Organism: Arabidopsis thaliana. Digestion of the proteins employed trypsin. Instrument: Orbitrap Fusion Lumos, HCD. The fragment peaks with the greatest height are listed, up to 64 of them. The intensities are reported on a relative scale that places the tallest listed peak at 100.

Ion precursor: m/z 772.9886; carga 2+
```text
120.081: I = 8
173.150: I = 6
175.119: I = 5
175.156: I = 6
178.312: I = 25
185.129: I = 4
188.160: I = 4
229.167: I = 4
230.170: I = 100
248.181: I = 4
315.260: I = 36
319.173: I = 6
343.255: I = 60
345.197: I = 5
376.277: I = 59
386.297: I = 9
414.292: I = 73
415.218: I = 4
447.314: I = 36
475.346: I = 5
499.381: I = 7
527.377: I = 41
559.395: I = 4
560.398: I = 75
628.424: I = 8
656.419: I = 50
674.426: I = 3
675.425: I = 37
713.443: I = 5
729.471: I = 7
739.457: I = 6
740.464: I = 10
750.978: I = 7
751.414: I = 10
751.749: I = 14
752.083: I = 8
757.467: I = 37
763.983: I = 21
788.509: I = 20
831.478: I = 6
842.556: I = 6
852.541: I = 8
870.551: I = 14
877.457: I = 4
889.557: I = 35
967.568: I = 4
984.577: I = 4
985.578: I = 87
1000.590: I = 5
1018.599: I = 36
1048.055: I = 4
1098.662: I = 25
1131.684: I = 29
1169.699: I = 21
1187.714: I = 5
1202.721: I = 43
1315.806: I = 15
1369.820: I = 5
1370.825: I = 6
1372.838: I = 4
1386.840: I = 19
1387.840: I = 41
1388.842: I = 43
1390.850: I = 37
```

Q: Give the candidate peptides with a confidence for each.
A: [TMT6plex]-LALETIDLAK[TMT6plex] (confident, 99%)

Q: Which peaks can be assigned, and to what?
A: int AL at 185.129; tag ion at 230.170; a1 at 315.260; b1 at 343.255; y1 at 376.277; a2 at 386.297; b2 at 414.292; int ALET at 415.218; y2 at 447.314; a3 at 499.381; b3 at 527.377; y3 at 560.398; a4 at 628.424; b4 at 656.419; y4 at 675.425; a5 at 729.471; b5-H2O at 739.457; b5 at 757.467; precursor-H2O^2 at 763.983; y5 at 788.509; a6 at 842.556; b6-H2O at 852.541; b6 at 870.551; y6 at 889.557; b7-H2O at 967.568; b7 at 985.578; y7-H2O at 1000.590; y7 at 1018.599; b8 at 1098.662; y8 at 1131.684; b9 at 1169.699; y9 at 1202.721

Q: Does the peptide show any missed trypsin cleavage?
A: Zero.

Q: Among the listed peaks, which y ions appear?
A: y1, y2, y3, y4, y5, y6, y7, y8 and y9.

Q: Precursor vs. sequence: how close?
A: With a calculated m/z of 772.9868, the error comes to +2.3 ppm.